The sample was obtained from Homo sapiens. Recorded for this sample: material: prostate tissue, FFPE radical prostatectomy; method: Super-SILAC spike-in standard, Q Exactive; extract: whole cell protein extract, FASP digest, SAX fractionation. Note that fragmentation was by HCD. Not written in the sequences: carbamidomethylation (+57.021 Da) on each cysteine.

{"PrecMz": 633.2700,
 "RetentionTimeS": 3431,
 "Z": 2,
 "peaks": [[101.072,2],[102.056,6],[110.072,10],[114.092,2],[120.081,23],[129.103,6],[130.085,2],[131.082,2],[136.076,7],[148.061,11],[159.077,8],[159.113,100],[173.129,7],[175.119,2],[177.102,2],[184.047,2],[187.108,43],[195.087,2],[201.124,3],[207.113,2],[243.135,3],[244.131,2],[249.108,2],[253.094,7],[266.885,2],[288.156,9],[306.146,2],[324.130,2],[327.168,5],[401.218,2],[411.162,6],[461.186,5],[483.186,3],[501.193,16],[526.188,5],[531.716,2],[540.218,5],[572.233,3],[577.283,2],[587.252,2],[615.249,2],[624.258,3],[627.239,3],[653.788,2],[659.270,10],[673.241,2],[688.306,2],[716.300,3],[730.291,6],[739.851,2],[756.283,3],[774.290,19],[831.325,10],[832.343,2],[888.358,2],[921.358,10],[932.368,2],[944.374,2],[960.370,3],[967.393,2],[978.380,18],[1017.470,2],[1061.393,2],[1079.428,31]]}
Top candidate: SVTGFDSAHDTE
Confidence in the match: very strong
Error: +3.7 ppm
From protein: Protein-glutamine gamma-glutamyltransferase 4 (TGM4, P49221)
Order not fixed by the main ion series: S1-V2, H9-D10
Peaks accounted for: 102.056 -> imm(E); 110.072 -> imm(H); 120.081 -> imm(F); 131.082 -> internal-TG-CO; 148.061 -> y1+; 159.077 -> internal-TG; 159.113 -> a2+; 173.129 -> internal-VT-CO; 187.108 -> b2+; 201.124 -> internal-VT; 249.108 -> y2+; 253.094 -> internal-HD; 288.156 -> b3+; 306.146 -> internal-TGF; 324.130 -> internal-AHD; 327.168 -> b4-H2O+; 411.162 -> internal-DSAH; 461.186 -> y8++; 483.186 -> y4-H2O+; 501.193 -> y4+; 540.218 -> y10++; 572.233 -> y5+; 624.258 -> precursor-H2O++; 659.270 -> y6+; 756.283 -> y7-H2O+; 774.290 -> y7+; 921.358 -> y8+; 960.370 -> y9-H2O+; 978.380 -> y9+; 1079.428 -> y10+